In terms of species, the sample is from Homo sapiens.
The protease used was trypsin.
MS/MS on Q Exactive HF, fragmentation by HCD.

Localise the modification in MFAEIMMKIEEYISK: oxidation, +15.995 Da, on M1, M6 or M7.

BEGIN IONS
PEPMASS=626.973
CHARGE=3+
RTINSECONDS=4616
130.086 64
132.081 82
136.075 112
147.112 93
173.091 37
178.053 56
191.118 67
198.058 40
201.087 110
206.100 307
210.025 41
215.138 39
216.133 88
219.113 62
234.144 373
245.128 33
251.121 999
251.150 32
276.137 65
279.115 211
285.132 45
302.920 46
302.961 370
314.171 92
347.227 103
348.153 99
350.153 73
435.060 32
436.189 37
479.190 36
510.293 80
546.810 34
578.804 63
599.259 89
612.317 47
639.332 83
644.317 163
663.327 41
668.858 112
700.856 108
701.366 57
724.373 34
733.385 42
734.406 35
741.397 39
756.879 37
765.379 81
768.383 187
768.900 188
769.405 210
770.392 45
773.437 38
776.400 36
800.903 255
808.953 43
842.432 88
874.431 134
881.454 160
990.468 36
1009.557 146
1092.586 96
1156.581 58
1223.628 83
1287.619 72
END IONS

ion(s): y9++ at 578.804 and y9 at 1156.581 | fits: M7 | does not fit: M6. b2 at 279.115, y10++ at 644.317 and y13++ at 800.903 can be matched with the modification on M7, but not with it on M1. Result: site M7, MFAEIMM(ox)KIEEYISK.

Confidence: very high, 98%
Identified fragments: y1 = 147.11, y2 = 234.14, y3 = 347.23, y4 = 510.29, y5 = 639.33, y6 = 768.38, y7 = 881.45, y8 = 1009.56, y9 = 1156.58, y9++ = 578.80, y10 = 1287.62, y10++ = 644.32, y11++ = 700.86, y12++ = 765.38, y13++ = 800.90, y14++ = 874.43, b2 = 279.12, b3 = 350.15, b4 = 479.19, y1-NH3 = 130.09, y2-H2O = 216.13, y9-CH4SO = 1092.59, y10-CH4SO = 1223.63, y10-CH4SO++ = 612.32, y11-CH4SO++ = 668.86, y12-CH4SO++ = 733.39, y12-NH3++ = 756.88, y13-CH4SO++ = 768.90, y14-CH4SO++ = 842.43, a2 = 251.12, internal-AE-CO = 173.09, internal-FA-CO = 191.12, internal-AE = 201.09, internal-FA = 219.11, internal-M(ox)K = 276.14, internal-AEI = 314.17, internal-FAE = 348.15, immonium Y = 136.08, y13-CH4SO++ 13C = 769.41